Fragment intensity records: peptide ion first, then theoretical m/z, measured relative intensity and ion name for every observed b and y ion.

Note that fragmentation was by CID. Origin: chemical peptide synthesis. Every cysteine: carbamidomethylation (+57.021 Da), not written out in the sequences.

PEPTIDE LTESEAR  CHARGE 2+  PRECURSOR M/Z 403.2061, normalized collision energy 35
175.119;36 "y1"
215.139;42 "b2"
246.156;10 "y2"
296.140;3 "y5++"
344.182;5 "b3"
346.664;7 "y6++"
375.199;82 "y3"
431.214;2 "b4"
462.231;22 "y4"
560.256;4 "b5"
591.273;100 "y5"
631.293;2 "b6"
692.321;14 "y6"

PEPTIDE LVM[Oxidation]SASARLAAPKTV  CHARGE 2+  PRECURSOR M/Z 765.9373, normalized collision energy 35
219.134;1 "y2"
347.229;3 "y3"
360.195;1 "b3"
428.274;1 "y8++"
444.282;33 "y4"
447.227;1 "b4"
473.263;1 "b9++"
508.781;1 "b10++"
515.319;12 "y5"
518.264;2 "b5"
544.300;1 "b11++"
586.343;3 "y12++"
586.356;3 "y6"
592.826;3 "b12++"
605.296;2 "b6"
656.874;1 "b13++"
659.861;14 "y13++"
676.333;18 "b7"
699.440;2 "y7"
707.398;47 "b14++"
709.395;3 "y14++"
832.435;3 "b8"
855.541;3 "y8"
926.578;3 "y9"
945.519;5 "b9"
1013.610;10 "y10"
1016.556;30 "b10"
1084.647;2 "y11"
1087.593;100 "b11"
1171.679;6 "y12"
1184.646;1 "b12"
1312.741;2 "b13"
1318.715;1 "y13"

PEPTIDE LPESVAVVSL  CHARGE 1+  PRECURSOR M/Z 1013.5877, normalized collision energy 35
318.202;1 "y3"
340.187;5 "b3"
417.271;1 "y4"
427.219;1 "b4"
488.308;1 "y5"
526.287;9 "b5"
587.376;1 "y6"
597.324;25 "b6"
674.408;1 "y7"
696.393;75 "b7"
795.461;100 "b8"
803.451;1 "y8"
882.493;19 "b9"
900.504;3 "y9"

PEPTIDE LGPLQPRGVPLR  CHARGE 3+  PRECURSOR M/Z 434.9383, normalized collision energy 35
144.605;1 "y2++"
171.113;6 "b2"
175.119;1 "y1"
193.132;1 "y3++"
242.666;1 "y4++"
268.166;2 "b3"
271.176;1 "y5++"
349.227;1 "y6++"
381.250;1 "b4"
385.256;1 "y3"
397.753;29 "y7++"
459.780;1 "b9++"
461.783;8 "y8++"
484.324;1 "y4"
508.306;6 "b10++"
509.308;4 "b5"
518.325;11 "y9++"
541.346;1 "y5"
564.848;7 "b11++"
566.851;100 "y10++"
595.362;45 "y11++"
606.361;1 "b6"
697.447;1 "y6"
762.462;1 "b7"
794.500;1 "y7"
819.484;1 "b8"
918.552;1 "b9"
1015.605;1 "b10"

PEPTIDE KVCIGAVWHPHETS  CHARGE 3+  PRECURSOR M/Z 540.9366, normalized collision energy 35
207.098;20 "y2"
228.171;4 "b2"
251.146;2 "b4++"
279.657;1 "b5++"
315.176;1 "b6++"
336.140;5 "y3"
354.159;14 "y6++"
388.201;3 "b3"
447.199;23 "y7++"
457.749;12 "b8++"
473.199;18 "y4"
496.733;23 "y8++"
501.285;16 "b4"
526.279;97 "b9++"
532.251;26 "y9++"
558.307;5 "b5"
560.762;7 "y10++"
570.252;62 "y5"
574.805;1 "b10++"
617.304;7 "y11++"
629.344;43 "b6"
643.335;81 "b11++"
697.320;56 "y12++"
707.856;100 "b12++"
728.412;39 "b7"
746.854;89 "y13++"
758.380;39 "b13++"
893.390;18 "y7"
914.492;25 "b8"
992.458;4 "y8"
1051.551;5 "b9"
1063.496;1 "y9"
1120.517;5 "y10"
1233.601;1 "y11"

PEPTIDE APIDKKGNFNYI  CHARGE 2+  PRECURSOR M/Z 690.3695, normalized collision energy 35
282.181;4 "b3"
295.165;6 "y2"
327.203;1 "b6++"
355.713;1 "b7++"
397.208;29 "b4"
409.208;3 "y3"
428.222;1 "y7++"
486.269;3 "b9++"
492.269;4 "y8++"
525.303;12 "b5"
543.291;28 "b10++"
549.783;8 "y9++"
556.277;2 "y4"
606.325;13 "y10++"
624.822;100 "b11++"
653.398;12 "b6"
654.851;76 "y11++"
670.320;1 "y5"
710.420;4 "b7"
727.341;3 "y6"
824.462;12 "b8"
855.436;18 "y7"
971.531;15 "b9"
983.531;38 "y8"
1085.574;10 "b10"
1098.558;25 "y9"
1211.642;12 "y10"
1248.637;1 "b11"
1308.695;1 "y11"

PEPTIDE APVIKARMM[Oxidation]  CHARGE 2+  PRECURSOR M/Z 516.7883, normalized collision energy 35
166.053;25 "y1"
169.097;16 "b2"
255.176;1 "b5++"
268.166;38 "b3"
297.094;7 "y2"
326.667;7 "y5++"
368.745;6 "b7++"
381.250;32 "b4"
383.209;19 "y6++"
432.743;35 "y7++"
434.265;69 "b8++"
453.195;22 "y3"
481.270;100 "y8++"
509.345;6 "b5"
524.232;62 "y4"
580.382;9 "b6"
652.327;100 "y5"
736.483;9 "b7"
765.411;91 "y6"
864.479;22 "y7"
867.523;30 "b8"
961.532;2 "y8"

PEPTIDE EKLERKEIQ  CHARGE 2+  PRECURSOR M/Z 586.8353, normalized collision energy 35
258.145;6 "b2"
260.160;8 "y2"
371.229;14 "b3"
389.203;2 "y3"
392.737;11 "b6++"
401.725;2 "y6++"
457.259;19 "b7++"
458.267;9 "y7++"
500.271;31 "b4"
513.801;100 "b8++"
517.298;9 "y4"
522.314;71 "y8++"
656.373;11 "b5"
673.399;33 "y5"
784.468;13 "b6"
802.442;11 "y6"
913.510;25 "b7"
915.526;49 "y7"
1026.594;11 "b8"

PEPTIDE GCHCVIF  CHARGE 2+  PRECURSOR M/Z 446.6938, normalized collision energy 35
166.086;35 "y1"
218.059;1 "b2"
258.078;1 "b4++"
279.170;28 "y2"
307.612;1 "b5++"
338.168;1 "y5++"
355.118;4 "b3"
364.154;45 "b6++"
378.239;1 "y3"
418.183;1 "y6++"
515.149;1 "b4"
538.269;1 "y4"
614.217;41 "b5"
675.328;1 "y5"
727.301;100 "b6"

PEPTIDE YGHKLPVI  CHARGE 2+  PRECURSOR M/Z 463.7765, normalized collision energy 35
132.102;1 "y1"
221.092;1 "b2"
231.170;1 "y2"
285.205;1 "y5++"
300.169;1 "b5++"
328.223;7 "y3"
348.695;6 "b6++"
353.734;37 "y6++"
358.151;5 "b3"
382.245;8 "y7++"
398.229;100 "b7++"
441.307;12 "y4"
486.246;2 "b4"
569.402;6 "y5"
599.330;12 "b5"
696.383;2 "b6"
706.461;2 "y6"
763.482;1 "y7"
795.451;11 "b7"

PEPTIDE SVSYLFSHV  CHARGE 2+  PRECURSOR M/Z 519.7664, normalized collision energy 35
187.108;21 "b2"
255.145;4 "y2"
274.140;5 "b3"
342.177;8 "y3"
383.200;1 "y6++"
426.716;10 "y7++"
437.203;3 "b4"
461.227;27 "b8++"
476.250;1 "y8++"
489.246;33 "y4"
550.287;11 "b5"
602.330;18 "y5"
697.356;4 "b6"
765.393;12 "y6"
784.388;2 "b7"
852.425;100 "y7"
921.446;14 "b8"
951.493;1 "y8"

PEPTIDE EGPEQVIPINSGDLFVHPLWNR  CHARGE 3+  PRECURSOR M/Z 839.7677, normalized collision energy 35
238.124;1 "y3++"
284.124;1 "b3"
289.162;1 "y2"
294.666;1 "y4++"
343.193;1 "y5++"
413.167;1 "b4"
461.256;1 "y7++"
475.241;1 "y3"
534.791;1 "y8++"
541.225;2 "b5"
588.325;1 "y4"
591.333;1 "y9++"
640.294;6 "b6"
648.846;1 "y10++"
677.357;1 "y11++"
685.378;9 "y5"
720.873;2 "y12++"
753.378;16 "b7"
822.437;8 "y6"
834.436;1 "y14++"
850.430;1 "b8"
882.963;100 "y15++"
921.505;3 "y7"
939.505;47 "y16++"
963.515;1 "b9"
965.489;1 "b18++"
1068.574;2 "y8"
1077.557;1 "b10"
1115.071;1 "b20++"
1164.589;1 "b11"
1166.116;1 "y20++"
1172.092;1 "b21++"
1181.658;2 "y9"
1194.627;1 "y21++"
1221.611;1 "b12"
1296.685;1 "y10"
1336.638;1 "b13"
1353.706;1 "y11"
1440.738;1 "y12"
1449.722;1 "b14"
1554.781;1 "y13"
1596.790;1 "b15"
1667.865;1 "y14"
1695.859;1 "b16"
1764.918;1 "y15"

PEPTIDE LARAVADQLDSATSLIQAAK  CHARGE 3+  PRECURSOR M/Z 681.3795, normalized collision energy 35
209.126;1 "y4++"
218.150;5 "y2"
256.171;1 "b5++"
289.187;20 "y3"
341.230;5 "b3"
349.203;2 "b7++"
365.727;1 "y7++"
412.267;1 "b4"
413.233;10 "b8++"
416.250;4 "y8++"
417.246;38 "y4"
469.775;20 "b9++"
495.285;4 "y10++"
511.335;9 "b5"
527.288;43 "b10++"
530.330;73 "y5"
552.798;3 "y11++"
570.804;43 "b11++"
582.372;7 "b6"
606.323;52 "b12++"
609.340;6 "y12++"
643.414;47 "y6"
656.846;54 "b13++"
697.399;10 "b7"
700.362;16 "b14++"
730.446;56 "y7"
756.904;47 "b15++"
766.402;3 "y15++"
813.446;52 "b16++"
825.458;26 "b8"
831.493;100 "y8"
851.455;3 "y17++"
877.476;47 "b17++"
902.531;16 "y9"
912.994;21 "b18++"
929.505;2 "y18++"
938.542;14 "b9"
965.024;2 "y19++"
989.563;17 "y10"
1053.569;13 "b10"
1104.589;16 "y11"
1140.601;3 "b11"
1211.638;2 "b12"
1217.674;2 "y12"
1312.686;1 "b13"
1512.802;1 "b15"